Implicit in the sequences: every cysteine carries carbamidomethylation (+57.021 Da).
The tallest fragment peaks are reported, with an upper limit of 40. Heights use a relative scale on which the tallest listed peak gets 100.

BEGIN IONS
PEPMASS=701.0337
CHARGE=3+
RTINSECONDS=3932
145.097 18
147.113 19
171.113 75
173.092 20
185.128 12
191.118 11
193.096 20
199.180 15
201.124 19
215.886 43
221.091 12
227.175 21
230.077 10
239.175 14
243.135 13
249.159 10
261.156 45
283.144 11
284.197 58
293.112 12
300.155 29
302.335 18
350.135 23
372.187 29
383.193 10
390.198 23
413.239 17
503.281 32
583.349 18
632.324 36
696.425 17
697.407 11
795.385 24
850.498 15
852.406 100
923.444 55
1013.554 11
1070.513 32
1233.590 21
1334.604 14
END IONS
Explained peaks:
852.406  y7
171.113  b2
284.197  b3
923.444  y8
261.156  y2
632.324  y5
1070.513  y9
503.281  y4
300.155  int(LAD)
372.187  y3-H2O
795.385  y6
390.198  y3
350.135  int(GYE)
227.175  int(LL)
1233.590  y10
173.092  int(AT)
193.096  int(GY-CO)
147.113  y1
583.349  b6
145.097  int(AT-CO)
696.425  b7
413.239  int(LLAD)
850.498  b9-H2O
199.180  int(LL-CO)
243.135  y4-H2O^2
185.128  int(LA)
221.091  int(GY)
293.112  int(YE)
1013.554  b10-H2O
Candidate: AVLLADIATYFAGYEIENK (prob. 99%)
Modified residues: none | Theoretical neutral mass: 2100.0779 Da | Error: +0.6 ppm | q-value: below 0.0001 | Order not fixed by the main ion series: A1-V2, L4-D6, A8-T9

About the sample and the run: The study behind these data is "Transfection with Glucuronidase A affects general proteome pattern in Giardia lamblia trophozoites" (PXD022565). Source organism: Giardia duodenalis assemblage B. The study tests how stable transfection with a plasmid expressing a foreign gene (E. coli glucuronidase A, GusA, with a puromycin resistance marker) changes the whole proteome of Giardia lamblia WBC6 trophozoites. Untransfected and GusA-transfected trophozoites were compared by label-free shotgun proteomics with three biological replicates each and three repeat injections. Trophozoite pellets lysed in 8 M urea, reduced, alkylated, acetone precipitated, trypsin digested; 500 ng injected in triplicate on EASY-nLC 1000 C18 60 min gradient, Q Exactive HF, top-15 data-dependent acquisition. The sample: strain: WBC6; material: trophozoites; genotype: wild type (untransfected); medium: modified TYI-S-33. Digested with trypsin. Peptides were fragmented with HCD and the spectra were recorded on Q Exactive HF.